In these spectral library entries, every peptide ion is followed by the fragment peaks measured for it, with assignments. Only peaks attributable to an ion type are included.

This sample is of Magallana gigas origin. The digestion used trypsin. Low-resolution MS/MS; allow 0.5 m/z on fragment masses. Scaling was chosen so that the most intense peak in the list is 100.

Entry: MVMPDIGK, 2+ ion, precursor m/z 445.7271
203.09; 27 [a2]
204.11; 3 [y2]
231.11; 33 [b2]
317.20; 8 [y3]
330.88; 5 [y6²⁺]
362.23; 11 [b3]
363.22; 1 [b3 13C]
436.89; 5 [p-H2O²⁺]
512.35; 2 [y5-NH3]
529.24; 27 [y5]
530.23; 7 [y5 13C]
574.20; 3 [b5]
660.33; 100 [y6]
661.35; 23 [y6 13C]
687.34; 2 [b6]
759.39; 11 [y7]
760.37; 5 [y7 13C]
Match confidence: confident, 99%